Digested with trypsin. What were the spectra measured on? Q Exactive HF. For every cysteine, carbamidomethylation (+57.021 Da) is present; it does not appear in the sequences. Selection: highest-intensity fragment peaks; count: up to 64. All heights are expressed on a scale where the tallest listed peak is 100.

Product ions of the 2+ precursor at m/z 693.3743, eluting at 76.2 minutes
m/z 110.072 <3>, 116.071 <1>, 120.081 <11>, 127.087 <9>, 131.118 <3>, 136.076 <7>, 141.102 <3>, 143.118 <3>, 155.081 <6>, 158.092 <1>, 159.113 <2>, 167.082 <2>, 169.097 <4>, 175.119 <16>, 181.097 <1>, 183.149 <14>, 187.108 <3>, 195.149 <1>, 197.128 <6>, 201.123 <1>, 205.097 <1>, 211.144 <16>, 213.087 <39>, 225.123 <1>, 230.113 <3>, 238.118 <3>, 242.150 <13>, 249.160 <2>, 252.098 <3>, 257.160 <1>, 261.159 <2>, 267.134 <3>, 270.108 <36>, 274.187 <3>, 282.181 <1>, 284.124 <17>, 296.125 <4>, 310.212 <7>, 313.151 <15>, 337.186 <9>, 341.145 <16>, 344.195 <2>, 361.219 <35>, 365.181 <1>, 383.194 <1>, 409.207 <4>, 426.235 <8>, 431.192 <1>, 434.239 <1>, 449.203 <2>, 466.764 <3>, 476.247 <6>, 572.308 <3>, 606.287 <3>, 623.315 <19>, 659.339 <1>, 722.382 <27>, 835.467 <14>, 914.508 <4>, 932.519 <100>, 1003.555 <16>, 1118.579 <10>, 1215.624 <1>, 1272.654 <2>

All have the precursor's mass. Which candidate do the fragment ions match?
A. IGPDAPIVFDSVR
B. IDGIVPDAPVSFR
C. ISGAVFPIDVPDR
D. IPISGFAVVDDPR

Answer A: IGPDAPIVFDSVR.

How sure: confident, 99%
Fragment ions:
ion	m/z
imm F	120.081
int GP-CO	127.087
int AP-CO	141.102
a2	143.118
int GP	155.081
y1-NH3	158.092
int SV-CO	159.113
int AP	169.097
y1	175.119
int PI-CO	183.149
int SV	187.108
int PI	211.144
int PD	213.087
y2-NH3	257.160
int GPD	270.108
y2	274.187
int API	282.181
int PDA	284.124
int PIV	310.212
int GPDA	341.145
y3-NH3	344.195
y3	361.219
b4-H2O	365.181
b4	383.194
int VFDS	449.203
y8²⁺	466.764
y4	476.247
int PIVFD	572.308
y5-NH3	606.287
y5	623.315
int PIVFDS	659.339
y6	722.382
y7	835.467
y8-H2O	914.508
y8	932.519
y9	1003.555
y10	1118.579
y11	1215.624
y12	1272.654